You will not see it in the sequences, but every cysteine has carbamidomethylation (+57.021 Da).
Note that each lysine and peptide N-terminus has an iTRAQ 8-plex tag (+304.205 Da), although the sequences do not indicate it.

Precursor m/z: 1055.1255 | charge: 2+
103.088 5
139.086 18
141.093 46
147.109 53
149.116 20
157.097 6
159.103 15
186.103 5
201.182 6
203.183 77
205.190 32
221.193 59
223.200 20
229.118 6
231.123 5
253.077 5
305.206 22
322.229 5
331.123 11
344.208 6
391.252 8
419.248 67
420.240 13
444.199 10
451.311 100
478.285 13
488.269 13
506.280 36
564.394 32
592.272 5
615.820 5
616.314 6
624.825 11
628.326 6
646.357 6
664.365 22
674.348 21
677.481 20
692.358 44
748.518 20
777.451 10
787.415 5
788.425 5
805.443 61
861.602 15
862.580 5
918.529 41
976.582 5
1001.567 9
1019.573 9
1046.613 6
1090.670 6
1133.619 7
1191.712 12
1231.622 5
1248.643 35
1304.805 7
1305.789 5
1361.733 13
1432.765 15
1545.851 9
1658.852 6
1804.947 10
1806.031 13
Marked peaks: 451.311 y1, 419.248 b1, 805.443 b4, 692.358 b3, 918.529 b5, 506.280 b2, 1248.643 b8, 564.394 y2, 664.365 a3, 674.348 b3-H2O, 748.518 y4, 677.481 y3, 861.602 y5, 1432.765 b10, 488.269 b2-H2O, 478.285 a2, 1361.733 b9, 1191.712 y8, 331.123 internal TND, 777.451 a4, 1019.573 b6, 1545.851 b11, 1001.567 b6-H2O, 391.252 a1, 1133.619 b7, 1304.805 y9, 1090.670 y7, 1046.613 parent-NH3++, 229.118 internal DI, 788.425 b4-NH3, 1231.622 b8-NH3
Potential peptides:
- NSWLLTNDIALIK 99%
Formula: C83[13C]14H161N23[15N]2O26; Calculated mass: 2108.2455 Da; Error: -4.3 ppm; Explained intensity: 57%; Taxon: Penaeus vannamei; Measured neutral mass: 2108.236 Da; Specificity: one end was not made by the enzyme; Order taken from the database: none

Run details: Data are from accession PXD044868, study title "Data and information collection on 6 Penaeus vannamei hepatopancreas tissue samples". The biological source of the sample is Penaeus vannamei. Recorded for this sample: material: hepatopancreas; treatment: white spot syndrome virus infection; time: 12 h post infection. The proteins were cleaved with trypsin. Measurements were performed with Q Exactive HF as the instrument.